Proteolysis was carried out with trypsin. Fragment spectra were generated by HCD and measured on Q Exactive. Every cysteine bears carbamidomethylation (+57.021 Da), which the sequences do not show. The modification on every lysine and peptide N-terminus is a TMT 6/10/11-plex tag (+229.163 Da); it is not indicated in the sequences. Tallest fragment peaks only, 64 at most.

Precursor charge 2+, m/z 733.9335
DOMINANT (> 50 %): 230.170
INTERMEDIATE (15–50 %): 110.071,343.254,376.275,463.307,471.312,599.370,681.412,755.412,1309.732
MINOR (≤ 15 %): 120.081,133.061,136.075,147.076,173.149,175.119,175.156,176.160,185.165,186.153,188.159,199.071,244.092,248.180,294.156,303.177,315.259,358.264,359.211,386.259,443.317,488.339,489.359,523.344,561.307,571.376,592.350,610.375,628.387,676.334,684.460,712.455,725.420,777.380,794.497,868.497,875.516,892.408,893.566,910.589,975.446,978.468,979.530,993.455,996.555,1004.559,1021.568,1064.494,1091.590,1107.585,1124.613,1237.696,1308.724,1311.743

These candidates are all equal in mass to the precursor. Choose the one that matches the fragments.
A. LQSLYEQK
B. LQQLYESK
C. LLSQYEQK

Option: B; peptide: LQQLYESK. Matched b and y ions stand at 6 for A, 14 for B and 4 for C.

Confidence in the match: 99%
Annotation: 136.075 -> immonium Y | 230.170 -> intact tag | 315.259 -> a1 | 343.254 -> b1 | 358.264 -> y1-18 | 376.275 -> y1 | 443.317 -> a2 | 463.307 -> y2 | 471.312 -> b2 | 571.376 -> a3 | 592.350 -> y3 | 599.370 -> b3 | 684.460 -> a4 | 712.455 -> b4 | 725.420 -> p-17^2+ | 755.412 -> y4 | 868.497 -> y5 | 875.516 -> b5 | 979.530 -> y6-17 | 996.555 -> y6 | 1004.559 -> b6 | 1091.590 -> b7 | 1107.585 -> y7-17 | 1124.613 -> y7